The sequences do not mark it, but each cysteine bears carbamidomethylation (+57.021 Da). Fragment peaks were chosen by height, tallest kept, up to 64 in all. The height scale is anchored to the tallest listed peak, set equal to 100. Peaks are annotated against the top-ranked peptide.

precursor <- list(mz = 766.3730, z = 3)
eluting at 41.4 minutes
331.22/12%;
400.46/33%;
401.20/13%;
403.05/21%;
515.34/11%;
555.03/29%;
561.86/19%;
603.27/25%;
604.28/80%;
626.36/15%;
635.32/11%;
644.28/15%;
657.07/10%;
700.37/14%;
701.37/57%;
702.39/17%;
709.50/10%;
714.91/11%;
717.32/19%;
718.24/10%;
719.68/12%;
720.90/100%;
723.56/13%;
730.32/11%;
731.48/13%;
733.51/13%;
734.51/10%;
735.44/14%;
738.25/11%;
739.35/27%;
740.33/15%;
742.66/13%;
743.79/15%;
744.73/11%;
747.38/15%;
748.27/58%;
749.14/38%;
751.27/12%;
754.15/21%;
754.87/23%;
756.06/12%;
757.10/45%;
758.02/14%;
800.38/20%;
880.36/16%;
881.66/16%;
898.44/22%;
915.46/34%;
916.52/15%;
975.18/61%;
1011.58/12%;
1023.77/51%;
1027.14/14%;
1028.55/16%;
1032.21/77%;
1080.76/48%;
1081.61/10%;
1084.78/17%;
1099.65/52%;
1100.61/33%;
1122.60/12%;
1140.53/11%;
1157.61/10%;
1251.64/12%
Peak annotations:
m/z 400.46: y3
m/z 515.34: y4
m/z 701.37: y6
m/z 800.38: y7
m/z 915.46: y8
m/z 1028.55: y9
m/z 1157.61: y10
m/z 700.37: y12^2+
m/z 975.18: y17^2+
m/z 1032.21: y18^2+
m/z 1080.76: y19^2+
m/z 720.90: y19^3+
m/z 735.44: b7
m/z 898.44: b8
m/z 1011.58: b9
m/z 1140.53: b10
m/z 604.28: b6-H2O
m/z 717.32: b7-H2O
m/z 880.36: b8-H2O
m/z 561.86: b10-H2O^2+
m/z 626.36: y5-H2O or b11-H2O^2+
m/z 644.28: y5 or y11^2+
m/z 702.39: y6 iso1
m/z 718.24: b7-H2O iso1
m/z 916.52: y8 iso1
Leading candidate: HPNADSLYLEEIDVGEDKPR (99%)
Chemical formula: C99H153N27O36
Error: +0.0 ppm
Share of listed intensity explained: 49%
Backbone bonds with an ion: 13 of 19
Organism: Chlamydomonas reinhardtii
Measured neutral mass: 2296.097 Da

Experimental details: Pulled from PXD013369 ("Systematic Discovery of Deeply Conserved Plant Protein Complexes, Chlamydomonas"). The sample comes from Chlamydomonas reinhardtii. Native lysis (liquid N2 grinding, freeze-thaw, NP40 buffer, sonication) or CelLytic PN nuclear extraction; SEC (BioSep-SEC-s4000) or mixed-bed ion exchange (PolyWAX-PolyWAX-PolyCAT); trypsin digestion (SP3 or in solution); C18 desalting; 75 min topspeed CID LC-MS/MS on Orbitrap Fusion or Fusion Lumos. Sample conditions: run type: fraction series; material: whole cells; fraction: 50. The proteins underwent trypsin digestion. Acquired with CID fragmentation. MS2 resolution: low (0.5 m/z tolerance).